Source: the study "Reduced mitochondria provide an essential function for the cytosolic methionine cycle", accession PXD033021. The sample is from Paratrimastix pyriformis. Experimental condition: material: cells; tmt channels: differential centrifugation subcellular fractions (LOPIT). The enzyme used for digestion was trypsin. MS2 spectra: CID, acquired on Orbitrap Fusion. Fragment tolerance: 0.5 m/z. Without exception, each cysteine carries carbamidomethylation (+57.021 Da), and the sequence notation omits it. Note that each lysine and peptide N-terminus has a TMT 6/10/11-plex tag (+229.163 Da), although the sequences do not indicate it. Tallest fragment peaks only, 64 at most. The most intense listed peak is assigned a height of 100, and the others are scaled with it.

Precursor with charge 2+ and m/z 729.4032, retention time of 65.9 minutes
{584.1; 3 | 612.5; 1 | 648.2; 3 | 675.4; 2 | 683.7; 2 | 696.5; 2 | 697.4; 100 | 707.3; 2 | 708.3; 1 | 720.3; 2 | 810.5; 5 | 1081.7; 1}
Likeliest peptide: M[Oxidation]AAEPTPGIVAR
Estimated confidence: 90%
Other possibilities: n/a
Molecular formula: C60[13C]4H109N16[15N]O19S
Theoretical neutral mass: 1456.7911 Da
Explained intensity: 7%
From protein: Protein farnesyltransferase/geranylgeranyltransferase type-1 subunit alpha (PAPYR_7841, A0ABQ8UEK9)
Position in protein: 15-26
Organism: Paratrimastix pyriformis
Precursor neutral mass: 1456.792 Da
Peak assignments:
ion	m/z
y8	810.5
b4	648.2